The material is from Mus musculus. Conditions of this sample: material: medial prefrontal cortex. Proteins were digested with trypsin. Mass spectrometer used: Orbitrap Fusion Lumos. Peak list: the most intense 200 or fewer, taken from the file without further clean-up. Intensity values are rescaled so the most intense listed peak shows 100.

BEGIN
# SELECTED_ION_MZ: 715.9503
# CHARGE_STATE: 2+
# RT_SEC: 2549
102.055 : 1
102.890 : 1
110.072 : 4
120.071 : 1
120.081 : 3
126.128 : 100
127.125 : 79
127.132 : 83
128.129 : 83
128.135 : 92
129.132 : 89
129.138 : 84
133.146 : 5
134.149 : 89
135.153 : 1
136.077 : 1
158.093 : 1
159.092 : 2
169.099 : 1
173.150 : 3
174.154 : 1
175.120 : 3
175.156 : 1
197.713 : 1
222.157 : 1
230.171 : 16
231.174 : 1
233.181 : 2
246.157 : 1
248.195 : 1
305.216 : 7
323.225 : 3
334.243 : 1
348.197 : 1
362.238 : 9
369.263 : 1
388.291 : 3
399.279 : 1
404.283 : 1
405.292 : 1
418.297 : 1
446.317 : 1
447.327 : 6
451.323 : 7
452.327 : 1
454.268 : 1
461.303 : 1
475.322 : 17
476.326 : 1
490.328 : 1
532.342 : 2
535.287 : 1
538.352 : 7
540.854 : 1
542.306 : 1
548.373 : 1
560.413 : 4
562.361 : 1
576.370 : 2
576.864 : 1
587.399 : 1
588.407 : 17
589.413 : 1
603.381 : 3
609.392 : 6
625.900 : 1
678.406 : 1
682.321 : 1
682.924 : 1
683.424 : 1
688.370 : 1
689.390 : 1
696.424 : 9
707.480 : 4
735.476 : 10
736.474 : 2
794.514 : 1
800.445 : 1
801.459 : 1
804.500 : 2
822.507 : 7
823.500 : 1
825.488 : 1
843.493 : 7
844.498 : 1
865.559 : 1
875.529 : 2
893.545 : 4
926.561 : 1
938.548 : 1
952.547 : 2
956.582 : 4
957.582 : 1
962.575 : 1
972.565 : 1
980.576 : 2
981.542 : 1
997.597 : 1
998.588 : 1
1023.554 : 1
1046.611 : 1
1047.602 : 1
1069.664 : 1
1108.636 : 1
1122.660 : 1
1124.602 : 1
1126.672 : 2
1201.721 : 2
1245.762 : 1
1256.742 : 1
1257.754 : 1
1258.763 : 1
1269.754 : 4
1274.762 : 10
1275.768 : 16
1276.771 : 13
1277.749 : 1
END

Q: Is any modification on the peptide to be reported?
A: Yes. Present: a TMTpro tag on the N-terminus and a TMTpro tag on K8.

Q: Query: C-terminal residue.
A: Lysine, written K.

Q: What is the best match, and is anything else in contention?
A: (tmtpro)-GLLFSASK(tmtpro)
Confidence: 99%
Competing matches: none

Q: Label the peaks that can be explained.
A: 451.323: y1, 538.352: y2, 609.392: y3, 696.424: y4, 843.493: y5, 956.582: y6, 1069.664: y7, 362.238: b1, 475.322: b2, 588.407: b3, 735.476: b4, 822.507: b5, 893.545: b6, 980.576: b7, 825.488: y5-H2O, 804.500: b5-H2O, 875.529: b6-H2O, 962.575: b7-H2O, 334.243: a1, 447.327: a2, 560.413: a3, 707.480: a4, 794.514: a5, 120.081: F immonium, 305.216: intact tag, 126.128: tag reporter, 127.125: tag reporter, 127.132: tag reporter, 128.129: tag reporter, 128.135: tag reporter, 129.132: tag reporter, 129.138: tag reporter, 133.146: tag reporter, 134.149: tag reporter, 135.153: tag reporter, 452.327: y1 13C, 476.326: b2 13C, 589.413: b3 13C, 736.474: b4 13C, 844.498: y5 13C, 957.582: y6 13C

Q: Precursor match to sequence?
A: The error is +4.9 ppm, given a calculated m/z of 715.9468.

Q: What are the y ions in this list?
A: y1, y2, y3, y4, y5, y6 and y7.